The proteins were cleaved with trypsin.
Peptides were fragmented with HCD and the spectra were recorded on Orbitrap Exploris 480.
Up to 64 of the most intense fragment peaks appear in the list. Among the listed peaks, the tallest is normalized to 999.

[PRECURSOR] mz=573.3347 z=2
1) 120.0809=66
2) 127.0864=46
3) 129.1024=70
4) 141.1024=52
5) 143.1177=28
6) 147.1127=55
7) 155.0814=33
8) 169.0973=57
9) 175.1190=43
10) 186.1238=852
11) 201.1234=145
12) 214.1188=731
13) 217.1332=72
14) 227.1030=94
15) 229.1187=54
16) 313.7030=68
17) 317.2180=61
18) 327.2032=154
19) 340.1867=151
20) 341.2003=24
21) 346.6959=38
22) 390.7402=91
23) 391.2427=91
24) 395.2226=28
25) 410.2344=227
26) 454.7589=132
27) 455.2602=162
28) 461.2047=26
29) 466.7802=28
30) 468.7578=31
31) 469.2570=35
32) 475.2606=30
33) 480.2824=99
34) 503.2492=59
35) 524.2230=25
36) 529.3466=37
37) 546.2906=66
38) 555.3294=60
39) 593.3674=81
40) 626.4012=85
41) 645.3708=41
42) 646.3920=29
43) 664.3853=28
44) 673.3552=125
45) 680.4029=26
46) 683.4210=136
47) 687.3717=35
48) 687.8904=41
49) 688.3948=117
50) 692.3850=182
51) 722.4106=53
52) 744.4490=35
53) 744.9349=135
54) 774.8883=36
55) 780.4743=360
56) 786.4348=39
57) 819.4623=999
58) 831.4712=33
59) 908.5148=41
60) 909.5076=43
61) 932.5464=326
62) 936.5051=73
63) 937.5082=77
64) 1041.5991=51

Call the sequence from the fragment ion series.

Precursor record: m/z 573.3347 | charge 2+ | neutral mass 1144.655 Da.

y series | from C-terminus | start H2O + H+ (19.018):
y1 147.1127: +128.0949 = K
y3 317.2180: +170.1053 = a gap that may be A + V, or G + L/I (this step gives no order)
y4 480.2824: +163.0644 = Y
y5 593.3674: +113.0850 = L/I
y6 722.4106: +129.0432 = E
y7 819.4623: +97.0517 = P
y8 932.5464: +113.0841 = L/I
Delta mass, final y ion to intact peptide (MH+): 213.12 = a gap that may be G + R, or N + V (this step gives no order)

b ladder from the N-terminus, baseline proton = 1.007:
b2 214.1188: +213.1115 = a gap that may be G + R, or N + V (this step gives no order)
b3 327.2032: +113.0844 = L/I

These singly charged ions give only part of the sequence: [213.1115 Da]LPELY[170.1053 Da]K. Read L as L or I.

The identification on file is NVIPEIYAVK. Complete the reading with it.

213.1115: NV, 213.111 by calculation
170.1053: AV, 170.106 by calculation
The whole peptide comes to 1144.649 Da, against 1144.655 measured.

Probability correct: 0.99
Ions assigned: y1-H2O at 129.10 | y1 at 147.11 | a2 at 186.12 | b2 at 214.12 | internal-PE at 227.10 | y3 at 317.22 | b3 at 327.20 | internal-IPE at 340.19 | y7^2 at 410.23 | y8^2 at 466.78 | y4 at 480.28 | internal-PEIY at 503.25 | y5 at 593.37 | internal-PEIYAV at 673.36 | y6 at 722.41 | y7 at 819.46 | y8 at 932.55